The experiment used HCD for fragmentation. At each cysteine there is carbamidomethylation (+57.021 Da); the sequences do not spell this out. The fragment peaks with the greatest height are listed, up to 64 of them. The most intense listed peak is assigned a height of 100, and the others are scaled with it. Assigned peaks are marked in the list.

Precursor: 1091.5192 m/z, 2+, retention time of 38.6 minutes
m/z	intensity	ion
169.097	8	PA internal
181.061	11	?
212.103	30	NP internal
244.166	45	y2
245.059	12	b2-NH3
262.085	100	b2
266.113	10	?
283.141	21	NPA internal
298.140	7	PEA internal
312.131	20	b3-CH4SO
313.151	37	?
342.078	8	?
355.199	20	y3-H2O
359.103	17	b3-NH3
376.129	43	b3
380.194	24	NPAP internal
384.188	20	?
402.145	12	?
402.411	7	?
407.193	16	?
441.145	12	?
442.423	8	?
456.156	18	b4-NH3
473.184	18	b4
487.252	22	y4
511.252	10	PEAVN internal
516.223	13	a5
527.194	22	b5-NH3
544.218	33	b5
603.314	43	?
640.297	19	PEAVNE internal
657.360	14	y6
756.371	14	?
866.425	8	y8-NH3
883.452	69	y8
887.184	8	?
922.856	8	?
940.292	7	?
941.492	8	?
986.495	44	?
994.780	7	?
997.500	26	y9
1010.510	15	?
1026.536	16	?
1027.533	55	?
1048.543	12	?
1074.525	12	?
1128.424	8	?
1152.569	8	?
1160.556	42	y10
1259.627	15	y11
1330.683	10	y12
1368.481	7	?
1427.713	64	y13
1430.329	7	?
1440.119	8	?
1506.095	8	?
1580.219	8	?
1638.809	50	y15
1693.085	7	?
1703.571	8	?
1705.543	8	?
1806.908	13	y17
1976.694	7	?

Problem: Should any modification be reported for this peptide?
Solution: Yes, record oxidation on M2.

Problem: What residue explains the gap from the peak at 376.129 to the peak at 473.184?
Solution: The peaks are 97.055 apart, matching proline (P) with residue mass 97.053.

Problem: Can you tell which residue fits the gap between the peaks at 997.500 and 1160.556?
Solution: The separation is 163.056, consistent with tyrosine (Y) at residue mass 163.063.

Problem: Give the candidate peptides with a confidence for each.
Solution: NM(+15.99)NPAPNPAVYNPEAVNEPK
Est. probability: 99%

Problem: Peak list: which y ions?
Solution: y2, y4, y6, y8, y9, y10, y11, y12, y13, y15 and y17.